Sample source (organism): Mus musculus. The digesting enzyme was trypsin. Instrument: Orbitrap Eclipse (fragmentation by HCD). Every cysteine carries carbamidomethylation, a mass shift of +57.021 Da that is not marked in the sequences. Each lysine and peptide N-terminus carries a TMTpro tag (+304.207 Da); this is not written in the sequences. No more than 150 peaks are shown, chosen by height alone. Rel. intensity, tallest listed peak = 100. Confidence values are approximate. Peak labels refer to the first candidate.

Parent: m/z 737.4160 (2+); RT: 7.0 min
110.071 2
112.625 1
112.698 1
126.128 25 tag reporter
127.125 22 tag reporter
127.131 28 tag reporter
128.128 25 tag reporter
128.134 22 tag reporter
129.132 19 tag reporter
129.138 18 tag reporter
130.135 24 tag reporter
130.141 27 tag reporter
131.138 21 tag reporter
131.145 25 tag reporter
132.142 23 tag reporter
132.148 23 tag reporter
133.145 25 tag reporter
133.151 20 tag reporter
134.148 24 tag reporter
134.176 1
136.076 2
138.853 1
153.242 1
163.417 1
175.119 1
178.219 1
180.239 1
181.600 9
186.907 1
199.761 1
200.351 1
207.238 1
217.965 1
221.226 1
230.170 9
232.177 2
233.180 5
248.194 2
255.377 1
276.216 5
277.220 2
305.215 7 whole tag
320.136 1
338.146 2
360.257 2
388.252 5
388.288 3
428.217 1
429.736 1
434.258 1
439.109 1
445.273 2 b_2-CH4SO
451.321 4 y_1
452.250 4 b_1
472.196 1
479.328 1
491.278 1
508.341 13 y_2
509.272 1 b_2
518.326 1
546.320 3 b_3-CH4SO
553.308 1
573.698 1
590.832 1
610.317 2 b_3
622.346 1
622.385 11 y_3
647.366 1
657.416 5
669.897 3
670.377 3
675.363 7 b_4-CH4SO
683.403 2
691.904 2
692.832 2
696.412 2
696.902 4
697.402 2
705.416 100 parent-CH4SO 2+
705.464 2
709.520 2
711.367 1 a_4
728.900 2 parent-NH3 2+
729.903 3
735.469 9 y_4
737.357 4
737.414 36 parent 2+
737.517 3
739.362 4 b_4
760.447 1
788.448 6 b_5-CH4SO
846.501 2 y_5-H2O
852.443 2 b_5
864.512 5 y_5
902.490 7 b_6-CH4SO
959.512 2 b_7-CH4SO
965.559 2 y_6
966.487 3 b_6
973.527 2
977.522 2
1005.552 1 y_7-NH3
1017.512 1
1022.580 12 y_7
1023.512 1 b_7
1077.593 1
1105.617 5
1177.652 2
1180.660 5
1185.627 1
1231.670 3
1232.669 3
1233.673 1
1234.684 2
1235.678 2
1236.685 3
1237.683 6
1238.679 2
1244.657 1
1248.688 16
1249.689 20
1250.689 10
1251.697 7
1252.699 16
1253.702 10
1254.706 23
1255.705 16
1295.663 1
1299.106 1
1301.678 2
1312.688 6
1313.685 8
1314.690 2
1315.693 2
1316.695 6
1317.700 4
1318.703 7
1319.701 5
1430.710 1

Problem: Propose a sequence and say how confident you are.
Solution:
1. M[Oxidation]GTELNGK (0.99)